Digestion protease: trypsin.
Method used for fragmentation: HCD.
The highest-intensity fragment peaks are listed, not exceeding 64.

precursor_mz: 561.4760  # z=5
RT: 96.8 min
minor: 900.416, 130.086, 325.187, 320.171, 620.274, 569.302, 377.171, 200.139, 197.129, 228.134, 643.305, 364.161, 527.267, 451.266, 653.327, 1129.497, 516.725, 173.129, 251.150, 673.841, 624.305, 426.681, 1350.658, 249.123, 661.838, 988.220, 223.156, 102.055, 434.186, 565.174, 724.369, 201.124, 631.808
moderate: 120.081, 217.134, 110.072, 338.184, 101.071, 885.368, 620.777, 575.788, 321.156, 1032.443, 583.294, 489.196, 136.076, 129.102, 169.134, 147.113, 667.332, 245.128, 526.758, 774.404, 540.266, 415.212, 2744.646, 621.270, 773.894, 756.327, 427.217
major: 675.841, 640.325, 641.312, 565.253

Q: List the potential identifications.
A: SIHLSDERNLNAPVQPFEDPEHMK
Estimated probability: 99%

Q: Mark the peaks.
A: 147.113 y1; 415.212 y3; 641.312 y5; 321.156 y5²⁺; 756.327 y6; 885.368 y7; 1032.443 y8; 516.725 y8²⁺; 1129.497 y9; 565.253 y9²⁺; 377.171 y9³⁺; 201.124 b2; 338.184 b3; 451.266 b4; 653.327 b6; 526.758 b9²⁺; 583.294 b10²⁺; 640.325 b11²⁺; 427.217 b11³⁺; 1350.658 b12; 675.841 b12²⁺; 724.369 b13²⁺; 773.894 b14²⁺; 129.102 y1-H2O; 130.086 y1-NH3; 434.186 y7-H2O²⁺; 620.274 y10-H2O²⁺; 620.777 y10-NH3²⁺; 320.171 b3-H2O; 217.134 b4-H2O²⁺; 631.808 b11-NH3²⁺; 667.332 b12-NH3²⁺; 173.129 a2; 169.134 int(PV-CO); 197.129 int(PV); 200.139 int(NL-CO); 223.156 int(IH-CO); 228.134 int(NL); 245.128 int(PF); 251.150 int(IH); 325.187 int(PVQ); 364.161 int(PEH); 489.196 int(PFED); 101.071 Imm-Q; 102.055 Imm-E; 110.072 Imm-H; 120.081 Imm-F

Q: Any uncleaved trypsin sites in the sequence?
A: Missed sites: 1, after R8.

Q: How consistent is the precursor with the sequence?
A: Calculation gives m/z 561.4752, hence an error of +1.5 ppm.

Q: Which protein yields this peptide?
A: Prolow-density lipoprotein receptor-related protein 1 (LRP1, Q07954), residues 2211 to 2234.

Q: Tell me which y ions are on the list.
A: y1, y3, y5, y6, y7, y8 and y9.